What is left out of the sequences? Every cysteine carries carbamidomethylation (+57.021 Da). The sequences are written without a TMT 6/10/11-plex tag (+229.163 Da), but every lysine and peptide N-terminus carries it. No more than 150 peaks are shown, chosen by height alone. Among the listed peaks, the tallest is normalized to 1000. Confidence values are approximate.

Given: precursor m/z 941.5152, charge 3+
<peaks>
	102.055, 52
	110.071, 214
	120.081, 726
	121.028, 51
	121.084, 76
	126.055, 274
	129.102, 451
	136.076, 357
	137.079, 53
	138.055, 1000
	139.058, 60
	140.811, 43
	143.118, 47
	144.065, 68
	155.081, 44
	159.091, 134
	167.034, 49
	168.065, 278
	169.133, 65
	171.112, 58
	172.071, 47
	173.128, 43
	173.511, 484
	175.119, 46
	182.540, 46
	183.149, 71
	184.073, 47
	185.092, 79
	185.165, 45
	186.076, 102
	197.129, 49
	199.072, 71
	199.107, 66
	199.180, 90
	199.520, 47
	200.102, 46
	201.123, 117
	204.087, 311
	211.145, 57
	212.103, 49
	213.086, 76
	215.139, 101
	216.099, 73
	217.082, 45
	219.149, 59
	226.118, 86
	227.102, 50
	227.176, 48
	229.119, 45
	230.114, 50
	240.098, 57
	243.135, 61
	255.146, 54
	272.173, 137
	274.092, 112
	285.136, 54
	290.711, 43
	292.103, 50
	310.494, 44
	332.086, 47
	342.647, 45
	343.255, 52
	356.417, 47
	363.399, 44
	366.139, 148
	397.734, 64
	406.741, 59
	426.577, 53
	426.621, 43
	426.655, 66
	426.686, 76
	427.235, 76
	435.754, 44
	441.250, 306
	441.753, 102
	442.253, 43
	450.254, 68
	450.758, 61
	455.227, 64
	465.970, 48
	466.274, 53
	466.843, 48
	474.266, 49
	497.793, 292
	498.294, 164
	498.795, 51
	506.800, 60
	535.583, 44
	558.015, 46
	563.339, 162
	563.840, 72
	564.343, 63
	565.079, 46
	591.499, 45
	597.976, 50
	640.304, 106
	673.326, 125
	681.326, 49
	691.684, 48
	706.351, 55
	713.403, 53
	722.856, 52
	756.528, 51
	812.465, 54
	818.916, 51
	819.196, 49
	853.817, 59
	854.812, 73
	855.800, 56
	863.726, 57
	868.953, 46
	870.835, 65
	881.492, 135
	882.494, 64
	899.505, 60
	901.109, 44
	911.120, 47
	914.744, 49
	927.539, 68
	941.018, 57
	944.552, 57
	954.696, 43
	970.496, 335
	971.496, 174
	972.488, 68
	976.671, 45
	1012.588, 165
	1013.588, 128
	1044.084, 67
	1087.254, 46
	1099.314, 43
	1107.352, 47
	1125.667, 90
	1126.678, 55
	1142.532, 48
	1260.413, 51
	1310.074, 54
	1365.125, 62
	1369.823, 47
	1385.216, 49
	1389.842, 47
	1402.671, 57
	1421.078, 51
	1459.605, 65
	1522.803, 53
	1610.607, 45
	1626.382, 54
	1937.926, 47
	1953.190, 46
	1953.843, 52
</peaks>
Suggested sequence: LPEGSVSLIILLTDGDPTVGETNPR
Confidence in the match: high, 90%
Close rivals: none in contention
PTMs: only the fixed ones
Chemical formula: C121[13C]4H209N30[15N]O42
Calculated monoisotopic mass: 2821.5276 Da
Cleavages seen: 10 of 24
Taxon: Homo sapiens
Measured neutral mass: 2821.524 Da
Order not fixed by the main ion series: P2-S5, I10-D16, P17-V19, G20-N23
Fragment assignments: 102.055 E immonium, 175.119 y1, 255.146 y2-NH3, 272.173 y2, 343.255 b1, 673.326 y6, 713.403 b5, 812.465 b6, 881.492 b7-H2O, 882.494 b7-H2O 13C, 899.505 b7, 970.496 y9, 971.496 y9 13C, 1012.588 b8, 1013.588 b8 13C, 1125.667 b9, 1126.678 b9 13C

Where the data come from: Sampled organism(s): Homo sapiens. Recorded for this sample: material: pituitary tumour tissue; clinical group: non-functioning pituitary tumour; extract: TiO2 phosphopeptide enrichment; tmt channels: non-invasive/non-recurrent (126), invasive (127, 129), recurrent (130); fraction: bRPLC fraction 3. Protease used: trypsin. Spectra were acquired by HCD fragmentation; the instrument was LTQ Orbitrap.